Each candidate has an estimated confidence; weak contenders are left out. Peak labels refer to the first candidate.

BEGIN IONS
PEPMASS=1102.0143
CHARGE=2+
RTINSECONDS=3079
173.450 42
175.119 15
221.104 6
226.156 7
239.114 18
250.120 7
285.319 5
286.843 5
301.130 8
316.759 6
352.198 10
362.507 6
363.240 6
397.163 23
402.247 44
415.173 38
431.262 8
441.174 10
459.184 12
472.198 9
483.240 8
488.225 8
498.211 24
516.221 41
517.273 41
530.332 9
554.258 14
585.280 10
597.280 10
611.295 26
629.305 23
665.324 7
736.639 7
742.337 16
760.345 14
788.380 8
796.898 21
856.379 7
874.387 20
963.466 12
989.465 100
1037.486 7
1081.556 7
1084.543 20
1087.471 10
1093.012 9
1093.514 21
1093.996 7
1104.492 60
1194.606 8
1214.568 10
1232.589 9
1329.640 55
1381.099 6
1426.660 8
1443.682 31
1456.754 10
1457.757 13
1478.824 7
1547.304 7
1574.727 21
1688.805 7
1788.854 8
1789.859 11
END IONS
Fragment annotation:
m/z 175.119: y1
m/z 402.247: y3
m/z 517.273: y4
m/z 989.465: y9
m/z 1104.492: y10
m/z 1232.589: y11
m/z 1329.640: y12
m/z 665.324: y12(2+)
m/z 1443.682: y13
m/z 1574.727: y14
m/z 1788.854: y16
m/z 963.466: y17(2+)
m/z 415.173: b3
m/z 516.221: b4
m/z 629.305: b5
m/z 760.345: b6
m/z 874.387: b7
m/z 1214.568: b10
m/z 1087.471: y10-NH3
m/z 1426.660: y13-NH3
m/z 397.163: b3-H2O
m/z 498.211: b4-H2O
m/z 611.295: b5-H2O
m/z 742.337: b6-H2O
m/z 856.379: b7-H2O
m/z 250.120: a2
m/z 488.225: a4
m/z 1093.012: precursor-H2O(2+)
m/z 221.104: int HT-H2O
m/z 226.156: int PK
m/z 239.114: int HT
m/z 301.130: int YH
m/z 352.198: int HTL
m/z 483.240: int HTLM
m/z 1093.514: precursor-H2O(2+) iso1
m/z 1789.859: y16 iso1
Leading candidate: NYHTLMNPKDSQAADDQVR
Confidence: 99%
Mods: none
Molecular formula: C91H143N29O33S
Bond coverage: 12 of 18
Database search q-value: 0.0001
From protein: Major outer membrane protein (HMPREF0397_1003, D5RCR8)
Organism: Fusobacterium nucleatum
Residues the ladder does not order: N1-Y2, S11-D15, Q17-V18

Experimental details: This one is from Fusobacterium nucleatum subsp. nucleatum ATCC 23726. Sample conditions: strain: ATCC 23726; material: cells; genome: NZ_CP028109.1. Digestion enzyme: trypsin. Note that the data were acquired on Orbitrap Fusion with HCD fragmentation.